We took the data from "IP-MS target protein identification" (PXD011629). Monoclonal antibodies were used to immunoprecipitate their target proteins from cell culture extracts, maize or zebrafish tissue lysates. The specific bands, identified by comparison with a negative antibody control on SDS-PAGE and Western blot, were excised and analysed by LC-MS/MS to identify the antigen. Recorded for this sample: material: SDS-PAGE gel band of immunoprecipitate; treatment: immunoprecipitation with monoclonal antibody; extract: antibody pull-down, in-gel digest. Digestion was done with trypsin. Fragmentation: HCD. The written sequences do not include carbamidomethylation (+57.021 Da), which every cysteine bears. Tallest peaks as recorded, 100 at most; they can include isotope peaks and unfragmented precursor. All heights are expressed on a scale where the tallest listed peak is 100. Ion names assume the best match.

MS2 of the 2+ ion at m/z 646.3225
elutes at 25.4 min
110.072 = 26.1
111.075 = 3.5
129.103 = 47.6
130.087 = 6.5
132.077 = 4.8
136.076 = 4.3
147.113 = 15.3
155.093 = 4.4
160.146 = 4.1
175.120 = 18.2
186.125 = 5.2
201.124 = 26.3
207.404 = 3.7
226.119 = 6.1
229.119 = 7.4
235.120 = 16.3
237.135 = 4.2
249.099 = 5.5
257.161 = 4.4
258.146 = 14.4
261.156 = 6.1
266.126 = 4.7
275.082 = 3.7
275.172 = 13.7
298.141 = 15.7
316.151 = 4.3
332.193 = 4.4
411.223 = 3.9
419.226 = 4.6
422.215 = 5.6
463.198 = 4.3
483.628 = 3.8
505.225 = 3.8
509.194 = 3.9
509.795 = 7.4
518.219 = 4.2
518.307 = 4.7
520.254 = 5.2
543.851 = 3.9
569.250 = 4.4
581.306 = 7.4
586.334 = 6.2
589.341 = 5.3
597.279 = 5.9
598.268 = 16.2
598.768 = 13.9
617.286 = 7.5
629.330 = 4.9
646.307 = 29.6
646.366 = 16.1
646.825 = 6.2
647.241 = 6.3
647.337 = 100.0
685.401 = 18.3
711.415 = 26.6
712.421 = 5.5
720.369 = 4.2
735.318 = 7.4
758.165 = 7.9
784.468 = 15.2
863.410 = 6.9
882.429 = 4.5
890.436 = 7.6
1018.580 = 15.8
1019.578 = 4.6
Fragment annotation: 147.113 y1; 275.172 y2; 505.225 y4; 735.318 y6; 863.410 y7; 229.119 b2; 316.151 b3; 129.103 y1-H2O; 130.087 y1-NH3; 257.161 y2-H2O; 258.146 y2-NH3; 298.141 b3-H2O; 411.223 b4-H2O; 201.124 a2
Call: DLSLKTEDDQK - 99%
Formula: C53H90N14O23
Backbone bonds with an ion: 7 of 10
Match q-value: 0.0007
Protein match: Zinc finger and BTB domain-containing protein 21 (ZBTB21, Q9ULJ3)
Residues: 465-475
Taxon: Homo sapiens
Stretches of unproven order: D1-L2, T6-E7
Looks chimeric with: NCPHVVVGTPGR [z=2] - 175.120 y1; 275.082 b2; 509.194 b4; 586.334 y6; 685.401 y7; 784.468 y8; 1018.580 y10